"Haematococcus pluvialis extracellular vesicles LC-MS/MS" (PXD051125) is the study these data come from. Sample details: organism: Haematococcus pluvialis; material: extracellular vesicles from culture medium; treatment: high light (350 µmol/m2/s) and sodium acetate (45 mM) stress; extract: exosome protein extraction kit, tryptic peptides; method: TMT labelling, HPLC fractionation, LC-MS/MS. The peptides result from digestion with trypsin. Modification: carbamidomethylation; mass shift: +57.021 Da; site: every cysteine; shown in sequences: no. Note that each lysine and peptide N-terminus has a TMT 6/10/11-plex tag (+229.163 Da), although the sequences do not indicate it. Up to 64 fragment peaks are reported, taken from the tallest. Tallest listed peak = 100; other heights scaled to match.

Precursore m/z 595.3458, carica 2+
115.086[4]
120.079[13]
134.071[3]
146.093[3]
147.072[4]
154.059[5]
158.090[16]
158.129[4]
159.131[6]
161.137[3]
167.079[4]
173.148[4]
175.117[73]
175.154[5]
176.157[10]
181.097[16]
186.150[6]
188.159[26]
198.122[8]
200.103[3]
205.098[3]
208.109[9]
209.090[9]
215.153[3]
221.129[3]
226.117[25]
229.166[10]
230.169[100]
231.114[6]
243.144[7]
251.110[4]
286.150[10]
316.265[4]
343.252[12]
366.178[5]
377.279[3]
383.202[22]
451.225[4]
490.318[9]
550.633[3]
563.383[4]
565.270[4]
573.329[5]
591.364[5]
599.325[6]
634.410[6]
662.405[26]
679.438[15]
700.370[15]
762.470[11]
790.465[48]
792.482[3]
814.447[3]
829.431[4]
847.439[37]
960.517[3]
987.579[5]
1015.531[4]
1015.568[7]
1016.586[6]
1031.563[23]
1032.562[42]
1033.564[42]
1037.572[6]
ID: IFTAQPQR, probability 99%
Mods: only the fixed ones; Formula: C51[13C]4H89N14[15N]O14; Calculated mass: 1188.6818 Da; Mass error: -4.0 ppm; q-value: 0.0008; Observed mass: 1188.677 Da
Assigned peaks:
* 120.079 = imm. F
* 158.090 = y1-NH3
* 175.117 = y1
* 230.169 = tag ion
* 286.150 = y2-NH3
* 343.252 = b1
* 383.202 = y3-NH3
* 490.318 = b2
* 563.383 = a3
* 591.364 = b3
* 599.325 = y5
* 634.410 = a4
* 662.405 = b4
* 700.370 = y6
* 762.470 = a5
* 790.465 = b5
* 829.431 = y7-H2O
* 847.439 = y7
* 987.579 = a7
* 1015.568 = b7